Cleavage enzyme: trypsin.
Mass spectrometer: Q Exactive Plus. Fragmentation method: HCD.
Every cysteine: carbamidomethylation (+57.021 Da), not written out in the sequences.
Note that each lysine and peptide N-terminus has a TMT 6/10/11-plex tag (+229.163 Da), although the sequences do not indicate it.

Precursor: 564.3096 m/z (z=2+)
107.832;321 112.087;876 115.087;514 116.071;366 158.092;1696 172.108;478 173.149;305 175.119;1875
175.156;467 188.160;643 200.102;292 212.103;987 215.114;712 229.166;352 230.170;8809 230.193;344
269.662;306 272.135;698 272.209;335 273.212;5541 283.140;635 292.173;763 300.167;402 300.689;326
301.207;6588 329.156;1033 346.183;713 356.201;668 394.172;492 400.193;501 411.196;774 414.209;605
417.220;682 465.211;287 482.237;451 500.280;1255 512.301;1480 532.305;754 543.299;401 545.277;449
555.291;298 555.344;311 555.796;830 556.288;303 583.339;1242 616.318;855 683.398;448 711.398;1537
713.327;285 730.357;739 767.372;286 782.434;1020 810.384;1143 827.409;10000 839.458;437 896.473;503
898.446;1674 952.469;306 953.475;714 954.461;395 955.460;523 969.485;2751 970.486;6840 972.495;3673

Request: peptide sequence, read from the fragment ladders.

In neutral form, the 2+ precursor at m/z 564.3096 has a mass of 1126.605 Da.

y ladder as read from the C-terminus, with water plus a proton (19.018) as the base:
y1 175.119: +156.101 = R
y ion 346.183: +171.064 = a gap that could be G + N
y ion 417.220: +71.037 = A
y ion 545.277: +128.057 = Q
y ion 616.318: +71.041 = A
y ion 730.357: +114.039 = N
y ion 827.409: +97.052 = P
Subtract the last y ion from the whole peptide (MH+): 300.20 = A with the terminal +229.16

Start at 1.007 (a proton) and follow the b series from the N-terminus:
b1 301.207: +300.200 = A with the terminal +229.16
b3 512.301: +211.094 = a gap that could be N + P
b4 583.339: +71.038 = A
b5 711.398: +128.059 = Q
b6 782.434: +71.036 = A
b7 839.458: +57.024 = G
b8 896.473: +57.015 = G
From the end of the b ladder to the whole peptide (MH+, less water): 213.13 = a gap that could be G + R, or N + V

Across the two ladders, b 896.473 to the complement of y 175.119: 57.03 = G

Calculated mass 1126.605 Da; matched peptide APNAQAGGGR.

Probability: 99%
Peak assignments:
827.409	y9
230.170	tag ion
301.207	b1
273.212	a1
175.119	y1
158.092	y1-17
711.398	b5
512.301	b3
583.339	b4
810.384	y9-17
329.156	y4-17
782.434	b6
212.103	PN internal
112.087	immonium R-17
616.318	y7
555.796	prec-17^2+
411.196	PNAQ internal
730.357	y8
346.183	y4
215.114	y2-17
272.135	y3-17
417.220	y5
283.140	PNA internal
414.209	y9^2+
896.473	b8
400.193	y5-17
172.108	AQ-28 internal
482.237	PNAQA internal
545.277	y6
683.398	a5
839.458	b7
555.344	a4
200.102	AQ internal
713.327	y8-17